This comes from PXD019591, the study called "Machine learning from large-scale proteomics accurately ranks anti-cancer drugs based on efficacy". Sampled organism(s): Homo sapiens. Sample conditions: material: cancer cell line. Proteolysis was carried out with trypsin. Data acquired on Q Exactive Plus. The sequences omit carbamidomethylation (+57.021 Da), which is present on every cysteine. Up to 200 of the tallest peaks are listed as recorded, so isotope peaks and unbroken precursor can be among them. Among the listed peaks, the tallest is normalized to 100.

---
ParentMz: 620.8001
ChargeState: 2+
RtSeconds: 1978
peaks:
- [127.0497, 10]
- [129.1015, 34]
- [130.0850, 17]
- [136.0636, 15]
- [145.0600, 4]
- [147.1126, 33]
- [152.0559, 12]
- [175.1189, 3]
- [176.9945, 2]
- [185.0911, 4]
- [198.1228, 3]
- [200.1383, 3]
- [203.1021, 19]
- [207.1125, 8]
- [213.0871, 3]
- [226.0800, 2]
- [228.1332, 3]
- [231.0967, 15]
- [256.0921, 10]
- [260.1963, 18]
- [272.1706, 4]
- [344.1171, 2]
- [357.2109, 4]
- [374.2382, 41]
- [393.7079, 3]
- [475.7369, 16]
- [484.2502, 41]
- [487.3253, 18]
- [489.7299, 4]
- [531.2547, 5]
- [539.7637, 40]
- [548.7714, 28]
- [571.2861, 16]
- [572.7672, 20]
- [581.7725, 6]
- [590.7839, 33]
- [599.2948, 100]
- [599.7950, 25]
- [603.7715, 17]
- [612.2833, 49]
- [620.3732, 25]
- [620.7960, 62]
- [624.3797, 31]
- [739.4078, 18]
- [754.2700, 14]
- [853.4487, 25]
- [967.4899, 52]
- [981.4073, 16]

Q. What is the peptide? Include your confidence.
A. (+43.01)-TENNDHINLK, probability 90%

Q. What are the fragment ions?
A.
y1-H2O: 129.1015
y1-NH3: 130.0850
b1: 145.0600
y1: 147.1126
internal-IN-CO: 200.1383
internal-IN: 228.1332
b2-H2O: 256.0921
y2: 260.1963
internal-NND: 344.1171
y3-NH3: 357.2109
y3: 374.2382
y8-NH3^2: 475.7369
y8^2: 484.2502
y4: 487.3253
y9-H2O^2: 539.7637
y9^2: 548.7714
parent-NH3^2: 612.2833
parent^2: 620.7960
y5: 624.3797
y6: 739.4078
b6: 754.2700
y7: 853.4487
y8: 967.4899
b8: 981.4073